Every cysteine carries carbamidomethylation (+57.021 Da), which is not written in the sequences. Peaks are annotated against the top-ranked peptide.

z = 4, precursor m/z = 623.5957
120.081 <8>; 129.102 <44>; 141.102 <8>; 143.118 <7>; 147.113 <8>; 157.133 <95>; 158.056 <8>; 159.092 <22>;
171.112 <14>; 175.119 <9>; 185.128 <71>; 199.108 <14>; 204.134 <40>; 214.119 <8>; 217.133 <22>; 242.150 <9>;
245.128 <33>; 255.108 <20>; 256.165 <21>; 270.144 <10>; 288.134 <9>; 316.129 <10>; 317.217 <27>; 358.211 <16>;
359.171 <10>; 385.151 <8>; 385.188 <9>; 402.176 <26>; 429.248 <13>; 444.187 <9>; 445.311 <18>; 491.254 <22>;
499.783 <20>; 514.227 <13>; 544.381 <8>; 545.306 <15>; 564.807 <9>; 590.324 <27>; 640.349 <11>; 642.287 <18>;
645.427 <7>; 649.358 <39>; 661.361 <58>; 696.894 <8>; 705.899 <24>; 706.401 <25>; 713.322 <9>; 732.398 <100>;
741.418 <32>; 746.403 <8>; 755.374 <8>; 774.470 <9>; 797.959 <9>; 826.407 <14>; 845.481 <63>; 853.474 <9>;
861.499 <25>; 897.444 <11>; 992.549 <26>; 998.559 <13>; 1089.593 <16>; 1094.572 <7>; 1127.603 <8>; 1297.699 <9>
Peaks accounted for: y1 +K = 147.113; y2 +G = 204.134; y3 +I = 317.217; y4 +K = 445.311; y5 +V = 544.381; y6 +T = 645.427; y7 +E = 774.470; y8 +S = 861.499; y9 +H = 998.559; y9++ = 499.783; y10 +E = 1127.603; y12 +GL = 1297.699; y12++ = 649.358; y13++ +L = 705.899; y14++ +A = 741.418; y15++ +L = 797.959; b2 +AL = 185.128; b3 +A = 256.165; b6 +PTW = 640.349; b8 +EQ = 897.444; y1-H2O = 129.102; y13-H2O++ = 696.894; y16-NH3++ = 853.474; a2 = 157.133; int. LG-CO = 143.118; int. LG = 171.112; int. PT = 199.108; int. QL = 242.150; int. APT = 270.144; int. TW = 288.134; int. WE = 316.129; int. PTW = 385.188; int. WEQ = 444.187; int. PTWE = 514.227; int. PTWEQ = 642.287; int. PTWEQL = 755.374; imm(W) = 159.092; y13++ M+1 = 706.401
Peptide candidates: {"ALAPTWEQLALGLEHSETVKIGK": 0.99}
Modifications: none
Molecular formula: C113H183N29O34
Theoretical neutral mass: 2490.3482 Da
Precursor mass error: +2.2 ppm
Bond coverage: 17 of 22
Organism: Homo sapiens

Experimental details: Sample from Homo sapiens. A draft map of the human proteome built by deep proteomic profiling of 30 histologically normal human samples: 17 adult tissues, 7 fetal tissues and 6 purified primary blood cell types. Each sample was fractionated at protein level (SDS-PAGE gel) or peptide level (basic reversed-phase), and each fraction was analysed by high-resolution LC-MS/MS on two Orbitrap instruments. Conditions of this sample: clinical group: histologically normal; time: fetal; material: testis; extract: basic reversed-phase peptide fractionation; method: basic reversed-phase fractionation, LTQ Orbitrap Elite; fraction: 14. The proteins were cleaved with trypsin. How were the ions fragmented? By HCD.